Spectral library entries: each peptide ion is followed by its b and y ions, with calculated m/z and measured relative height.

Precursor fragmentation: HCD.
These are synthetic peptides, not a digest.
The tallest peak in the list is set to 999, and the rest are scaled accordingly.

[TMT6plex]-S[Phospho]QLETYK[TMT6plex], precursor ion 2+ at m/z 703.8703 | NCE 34
376.276 999 y1
397.169 500 b1
525.227 50 b2
539.339 649 y2
638.311 190 b3
640.387 989 y3
767.354 160 b4
769.429 679 y4
882.513 340 y5
1010.572 330 y6

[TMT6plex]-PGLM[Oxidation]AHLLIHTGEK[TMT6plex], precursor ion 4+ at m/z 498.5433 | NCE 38
281.674 10 y3++
332.197 30 y4++
376.276 470 y1
384.244 230 b2
400.727 190 y5++
426.257 70 y9+++
426.734 639 b6++
443.595 30 b10+++
449.936 60 y10+++
457.269 90 y6++
483.276 699 b7++
496.285 20 b12+++
497.328 470 b3
505.318 380 y2
513.811 50 y7++
539.818 539 b8++
562.340 999 y3
570.353 110 y8++
596.360 200 b9++
638.882 50 y9++
644.364 140 b4
663.387 569 y4
715.401 160 b5
800.446 100 y5
852.460 40 b6
913.530 40 y6
1026.615 30 y7
1078.628 10 b8
1191.712 10 b9

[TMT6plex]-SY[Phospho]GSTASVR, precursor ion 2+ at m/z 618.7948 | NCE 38
175.119 999 y1
274.187 150 y2
317.202 110 b1
361.219 200 y3
432.257 160 y4
533.304 90 y5
560.232 70 b2
617.253 130 b3
620.336 70 y6
677.358 120 y7
704.285 100 b4
805.333 140 b5
876.370 110 b6
920.387 110 y8
963.402 120 b7

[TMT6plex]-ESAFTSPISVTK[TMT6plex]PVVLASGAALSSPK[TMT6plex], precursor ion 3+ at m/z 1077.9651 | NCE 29
359.213 140 b1
376.276 78 y1
446.245 78 b2
473.328 702 y2
517.282 140 b3
560.361 234 y3
647.393 312 y4
664.350 187 b4
760.477 187 y5
765.398 187 b5
831.514 172 y6
852.430 312 b6
853.990 999 b12++
902.551 125 y7
942.090 109 y15++
952.051 359 b14++
959.572 187 y8
992.614 172 y16++
1001.585 484 b15++
1042.148 47 y17++
1046.604 281 y9
1058.127 437 b16++
1062.567 109 b8
1085.664 94 y18++
1093.646 328 b17++
1117.641 312 y10
1137.161 172 b18++
1149.599 78 b9
1165.672 62 b19++
1190.733 297 y20++
1201.191 219 b20++
1230.725 312 y11
1234.249 109 y21++
1236.709 265 b21++
1248.667 78 b10
1284.772 125 y22++
1293.251 250 b22++
1329.794 140 y12
1336.767 172 b23++
1349.715 78 b11
1358.307 94 y23++
1380.283 172 b24++
1393.825 31 y24++
1428.862 47 y13
1525.915 484 y14
1706.973 62 b12
1883.173 16 y15
1984.221 16 y16

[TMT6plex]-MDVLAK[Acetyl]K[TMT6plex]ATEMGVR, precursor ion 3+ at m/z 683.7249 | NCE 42
175.119 659 y1
331.209 120 y3
361.211 160 b1
462.249 390 y4
476.238 999 b2
560.821 80 y8++
575.306 380 b3
591.292 50 y5
643.899 190 b7++
645.874 60 y9++
679.418 60 b8++
681.392 80 y10++
688.390 300 b4
692.340 90 y6
729.941 100 b9++
737.934 100 y11++
759.427 220 b5
763.377 140 y7
787.469 140 y12++
794.463 200 b10++
844.982 70 y13++
888.494 50 b12++
929.533 110 b6
1120.635 60 y8
1290.740 40 y9
1361.777 40 y10
1474.861 40 y11

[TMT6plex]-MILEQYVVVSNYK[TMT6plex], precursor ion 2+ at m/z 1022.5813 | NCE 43
361.211 999 b1
376.276 340 y1
474.295 679 b2
539.339 140 y2
587.379 320 b3
653.382 110 y3
716.421 380 b4
740.414 190 y4
839.482 80 y5
844.480 350 b5
938.551 50 y6
1007.543 200 b6
1037.619 30 y7
1106.612 100 b7
1205.680 30 b8